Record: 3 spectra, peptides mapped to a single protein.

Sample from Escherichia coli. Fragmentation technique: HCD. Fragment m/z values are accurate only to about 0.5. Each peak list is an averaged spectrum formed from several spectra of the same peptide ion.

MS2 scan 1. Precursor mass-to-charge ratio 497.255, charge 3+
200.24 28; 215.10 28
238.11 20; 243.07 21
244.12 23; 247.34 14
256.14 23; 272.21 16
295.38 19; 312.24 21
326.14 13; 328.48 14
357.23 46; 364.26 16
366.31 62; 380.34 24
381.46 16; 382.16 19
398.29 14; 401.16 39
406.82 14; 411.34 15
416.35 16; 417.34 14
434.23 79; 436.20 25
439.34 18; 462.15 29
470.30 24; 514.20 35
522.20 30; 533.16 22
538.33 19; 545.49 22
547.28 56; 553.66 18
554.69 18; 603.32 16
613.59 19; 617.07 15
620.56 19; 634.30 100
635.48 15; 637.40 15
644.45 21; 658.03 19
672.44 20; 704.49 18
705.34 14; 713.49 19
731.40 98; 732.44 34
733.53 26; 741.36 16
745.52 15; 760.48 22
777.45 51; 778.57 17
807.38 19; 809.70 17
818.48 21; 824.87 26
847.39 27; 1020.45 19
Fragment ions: y3 +MQR = 434.23 | y4 +I = 547.28 | y5 +S = 634.30 | y6 +P = 731.40 | y6^2 = 366.31 | y7 +S = 818.48 | y9 +MA = 1020.45 | b3 +NIE = 357.23 | b4 +L = 470.30 | b6 +MA = 672.44 | b7^2 +S = 380.34 | b7-H2O = 741.36 | a2 = 200.24 | y5 isotope = 635.48 | y6 isotope = 732.44
Ranked matches: {"NIELMASPSIMQR": "99%"}

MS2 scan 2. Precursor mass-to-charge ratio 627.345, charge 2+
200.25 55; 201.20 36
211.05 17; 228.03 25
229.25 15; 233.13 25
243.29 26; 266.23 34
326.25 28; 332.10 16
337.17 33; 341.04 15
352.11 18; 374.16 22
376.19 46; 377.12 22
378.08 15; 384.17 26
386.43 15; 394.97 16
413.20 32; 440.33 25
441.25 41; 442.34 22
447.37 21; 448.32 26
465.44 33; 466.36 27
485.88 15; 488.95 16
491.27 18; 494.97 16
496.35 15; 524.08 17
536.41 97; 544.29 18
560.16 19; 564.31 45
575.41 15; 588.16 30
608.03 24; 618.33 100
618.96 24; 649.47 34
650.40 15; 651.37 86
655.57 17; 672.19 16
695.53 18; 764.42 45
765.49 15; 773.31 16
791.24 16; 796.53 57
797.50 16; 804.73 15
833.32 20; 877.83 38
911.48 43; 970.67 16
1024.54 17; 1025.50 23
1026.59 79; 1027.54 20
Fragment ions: y2 +L[+6.0201]K = 266.23 | y3 +A = 337.17 | y4 +Q = 465.44 | y5 +A = 536.41 | y6 +L = 649.47 | y7 +F = 796.53 | y8 +D = 911.48 | y9 +D = 1026.59 | b2 +QV = 228.03 | y4-H2O = 447.37 | y4-NH3 = 448.32 | b2-NH3 = 211.05 | b3-NH3 = 326.25 | b4-NH3 = 441.25 | b5-NH3 = 588.16 | a2 = 200.25 | prec-H2O^2 = 618.33 | y6 isotope = 650.40 | y7 isotope = 797.50 | y9 isotope = 1027.54
Ranked matches: {"QVDDFLAQAL[+6.0201]K": "99%"}

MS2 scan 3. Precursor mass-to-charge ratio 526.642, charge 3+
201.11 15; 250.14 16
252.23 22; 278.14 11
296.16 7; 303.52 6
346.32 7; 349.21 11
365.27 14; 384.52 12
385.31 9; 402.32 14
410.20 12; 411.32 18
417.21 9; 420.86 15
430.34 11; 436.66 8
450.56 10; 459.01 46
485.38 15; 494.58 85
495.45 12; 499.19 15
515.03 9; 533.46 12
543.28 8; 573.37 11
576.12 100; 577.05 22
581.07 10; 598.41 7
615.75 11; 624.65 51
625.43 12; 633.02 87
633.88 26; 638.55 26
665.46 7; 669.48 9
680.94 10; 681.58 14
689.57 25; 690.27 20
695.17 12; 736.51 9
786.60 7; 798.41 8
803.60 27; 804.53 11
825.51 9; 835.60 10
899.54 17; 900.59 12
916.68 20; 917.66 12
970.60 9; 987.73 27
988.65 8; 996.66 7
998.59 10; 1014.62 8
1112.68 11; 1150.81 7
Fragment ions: y3 +L[+6.0201]VK = 365.27 | y5 +PA = 533.46 | y6 +R = 689.57 | y7 +N = 803.60 | y7^2 = 402.32 | y8 +I = 916.68 | y8^2 = 459.01 | y9 +A = 987.73 | y9^2 = 494.58 | y10 +Y = 1150.81 | y10^2 = 576.12 | y11^2 +N = 633.02 | b2 +EA = 201.11 | y7-NH3 = 786.60 | b4-H2O = 410.20 | b5-H2O = 573.37 | b11-H2O^2 = 598.41 | y7 isotope = 804.53 | y8 isotope = 917.66 | y9 isotope = 988.65
Ranked matches: {"EALNYAINRPAL[+6.0201]VK": "99%"}

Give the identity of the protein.
Glutathione-binding protein GsiB (gsiB, P75797).

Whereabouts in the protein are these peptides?
NIELMASPSIMQR (257-269), EALNYAINRPALVK (287-300), QVDDFLAQALK (443-453).

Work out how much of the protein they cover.
38 of 512 residues (7%).